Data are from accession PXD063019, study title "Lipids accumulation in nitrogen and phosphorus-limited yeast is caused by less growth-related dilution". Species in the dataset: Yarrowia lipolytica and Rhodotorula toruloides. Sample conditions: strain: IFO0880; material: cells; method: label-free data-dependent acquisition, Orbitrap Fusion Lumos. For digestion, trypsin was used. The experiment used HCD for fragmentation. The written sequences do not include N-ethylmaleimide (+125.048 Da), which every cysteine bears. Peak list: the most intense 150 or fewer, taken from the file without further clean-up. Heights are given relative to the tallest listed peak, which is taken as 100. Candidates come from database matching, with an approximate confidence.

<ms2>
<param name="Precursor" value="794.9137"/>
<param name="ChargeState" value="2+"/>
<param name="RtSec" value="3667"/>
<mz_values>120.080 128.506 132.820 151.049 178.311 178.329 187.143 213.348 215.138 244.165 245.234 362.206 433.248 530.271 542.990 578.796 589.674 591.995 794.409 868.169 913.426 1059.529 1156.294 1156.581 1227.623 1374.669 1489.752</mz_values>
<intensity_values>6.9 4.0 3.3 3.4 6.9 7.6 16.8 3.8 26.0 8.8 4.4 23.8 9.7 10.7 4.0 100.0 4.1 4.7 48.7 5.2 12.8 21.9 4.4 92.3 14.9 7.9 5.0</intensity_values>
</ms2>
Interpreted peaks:
- 244.165: y2
- 1059.529: y11
- 530.271: y11 2+
- 1156.581: y12
- 578.796: y12 2+
- 1227.623: y13
- 1374.669: y14
- 215.138: b2
- 362.206: b3
- 433.248: b4
- 187.143: a2
- 120.080: Imm-F
Match: TLFAPPLSSSASGEPK
P(correct): 90%
Mods: none; Error: -1.0 ppm; Bonds covered: 5 of 15; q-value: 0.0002; Source protein: BY PROTMAP: gi|472581993|gb|EMS19701.1| putative regulator of cell polarity [Rhodosporidium toruloides NP11] gi|647395042|emb|CDR36278.1| RHTO0S01e18140g1_1 [Rhodosporidium toruloides] (FGENESH: predicted gene_1.819, A0A0K3C7X9); Location: 893-908; Precursor neutral mass: 1587.813 Da